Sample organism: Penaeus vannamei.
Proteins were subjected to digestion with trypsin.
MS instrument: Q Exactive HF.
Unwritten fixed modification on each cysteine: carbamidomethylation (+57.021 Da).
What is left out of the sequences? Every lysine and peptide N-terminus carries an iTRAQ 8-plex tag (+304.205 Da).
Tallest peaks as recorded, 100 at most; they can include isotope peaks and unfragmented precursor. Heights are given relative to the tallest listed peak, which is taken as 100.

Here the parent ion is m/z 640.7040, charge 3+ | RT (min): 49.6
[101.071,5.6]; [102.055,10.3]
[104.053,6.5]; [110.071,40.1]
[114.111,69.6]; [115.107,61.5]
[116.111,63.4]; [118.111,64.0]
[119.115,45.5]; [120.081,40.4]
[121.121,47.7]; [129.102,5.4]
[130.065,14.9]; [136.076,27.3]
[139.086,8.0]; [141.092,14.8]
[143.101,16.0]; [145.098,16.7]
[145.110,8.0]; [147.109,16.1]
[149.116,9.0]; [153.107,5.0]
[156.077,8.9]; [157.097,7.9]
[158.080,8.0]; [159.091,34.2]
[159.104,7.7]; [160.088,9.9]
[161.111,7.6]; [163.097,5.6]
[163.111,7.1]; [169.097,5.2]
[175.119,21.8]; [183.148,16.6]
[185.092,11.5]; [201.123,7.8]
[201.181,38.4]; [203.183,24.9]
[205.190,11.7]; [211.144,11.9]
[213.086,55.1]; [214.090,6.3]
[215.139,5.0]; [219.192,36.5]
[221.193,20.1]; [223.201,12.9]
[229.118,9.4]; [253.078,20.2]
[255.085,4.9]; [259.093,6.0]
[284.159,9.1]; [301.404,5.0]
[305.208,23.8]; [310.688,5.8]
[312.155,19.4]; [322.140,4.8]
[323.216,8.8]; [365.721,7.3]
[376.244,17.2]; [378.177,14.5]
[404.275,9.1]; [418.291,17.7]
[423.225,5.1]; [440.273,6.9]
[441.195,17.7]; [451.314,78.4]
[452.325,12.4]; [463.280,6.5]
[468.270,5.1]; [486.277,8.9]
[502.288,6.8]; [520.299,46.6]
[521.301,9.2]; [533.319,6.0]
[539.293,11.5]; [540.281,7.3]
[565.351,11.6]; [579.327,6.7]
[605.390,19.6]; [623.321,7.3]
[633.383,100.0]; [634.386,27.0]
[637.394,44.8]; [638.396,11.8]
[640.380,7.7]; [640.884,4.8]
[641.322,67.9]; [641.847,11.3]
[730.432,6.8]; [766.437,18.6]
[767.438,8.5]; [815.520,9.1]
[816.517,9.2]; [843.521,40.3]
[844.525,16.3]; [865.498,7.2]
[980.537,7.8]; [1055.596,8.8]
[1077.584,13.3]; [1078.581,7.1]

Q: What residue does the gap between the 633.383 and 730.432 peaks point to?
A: The two peaks differ by 97.049; this matches proline (P), residue mass 97.053.

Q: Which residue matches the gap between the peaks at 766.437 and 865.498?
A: Taking the difference yields 99.061, in agreement with valine (V), residue mass 99.068.

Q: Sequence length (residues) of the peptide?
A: Number of residues: 12.

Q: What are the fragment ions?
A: 633.383 = b4, 451.314 = y1, 114.111 = reporter ion, 118.111 = reporter ion, 116.111 = reporter ion, 115.107 = reporter ion, 121.121 = reporter ion, 520.299 = b3, 119.115 = reporter ion, 637.394 = y2, 843.521 = b6, 159.091 = Imm-W, 634.386 = b4 13C, 605.390 = a4, 312.155 = int. PDV, 766.437 = y3, 441.195 = int. PDVE, 376.244 = b1, 844.525 = b6 13C, 1077.584 = y6, 638.396 = y2 13C, 539.293 = y6^2+, 102.055 = Imm-E, 816.517 = a6 13C, 521.301 = b3 13C, 815.520 = a6, 1055.596 = b8, 767.438 = y3 13C, 980.537 = y5, 865.498 = y4, 1078.581 = y6 13C, 502.288 = b3-H2O, 730.432 = b5, 463.280 = b2, 310.688 = y2-NH3^2+

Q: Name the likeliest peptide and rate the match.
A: ASGLPLPDVEWK
Conf.: near certain, 99%